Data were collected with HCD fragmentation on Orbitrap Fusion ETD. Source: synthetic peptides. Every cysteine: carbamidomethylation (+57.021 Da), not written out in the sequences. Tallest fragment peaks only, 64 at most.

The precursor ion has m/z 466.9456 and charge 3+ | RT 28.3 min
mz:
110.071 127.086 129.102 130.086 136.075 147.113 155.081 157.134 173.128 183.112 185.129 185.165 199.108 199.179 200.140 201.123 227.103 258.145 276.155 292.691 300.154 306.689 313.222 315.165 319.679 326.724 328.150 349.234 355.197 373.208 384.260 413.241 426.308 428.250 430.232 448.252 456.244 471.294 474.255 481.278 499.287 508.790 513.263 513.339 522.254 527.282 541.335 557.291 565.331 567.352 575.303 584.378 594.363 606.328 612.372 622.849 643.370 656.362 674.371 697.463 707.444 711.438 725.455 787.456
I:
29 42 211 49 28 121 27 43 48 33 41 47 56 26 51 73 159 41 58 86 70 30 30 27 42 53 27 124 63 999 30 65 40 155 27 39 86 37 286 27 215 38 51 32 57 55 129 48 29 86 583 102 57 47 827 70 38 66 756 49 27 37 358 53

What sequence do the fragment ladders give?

The precursor at m/z 466.9456, charge 3+, has a neutral mass of 1397.815 Da.

Starting from water plus a proton (19.018), the y series reads from the C-terminus:
y1 147.113: +128.095 = K
y2 276.155: +129.042 = E
y3 373.208: +97.053 = P
y4 474.255: +101.047 = T
y5 575.303: +101.048 = T
y6 674.371: +99.068 = V
y7 787.456: +113.085 = L/I
What is left from the last y ion to MH+: 611.37 = an unresolved gap

b ladder (N-terminus first), start = proton (1.007):
b2 185.129: +184.122 = tentatively A + L/I, order unknown
b3 313.222: +128.093 = K
b4 384.260: +71.038 = A
b5 499.287: +115.027 = D
b6 612.372: +113.085 = L/I
b7 725.455: +113.083 = L/I

So far the sequence reads [184.122 Da]KADLLVTTPEK, with masses in place of the unread parts. Each L may be isoleucine.

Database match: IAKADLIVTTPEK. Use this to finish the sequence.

184.122: IA, 184.121 by calculation
Its calculated mass is 1397.813 Da, and the precursor gives 1397.815.

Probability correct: 99%
Annotated peaks: y_1-18 129.102, y_1-17 130.086, y_1 147.113, a_2 157.134, internal VT-28 173.128, internal VT-18 183.112, b_2 185.129, internal TP 199.108, internal AK 200.140, internal VT 201.123, internal PE 227.103, y_2-18 258.145, y_2 276.155, internal ADL 300.154, b_6^2 306.689, b_3 313.222, internal KAD 315.165, internal TPE 328.150, y_3-18 355.197, y_3 373.208, b_4 384.260, internal ADLI 413.241, internal KADL 428.250, y_4-18 456.244, a_5 471.294, y_4 474.255, b_5-18 481.278, b_5 499.287, y_5-18 557.291, y_5 575.303, a_6 584.378, b_6-18 594.363, b_6 612.372, y_12^2 643.370, y_6-18 656.362, y_6 674.371, a_7 697.463, b_7-18 707.444, b_7 725.455, y_7 787.456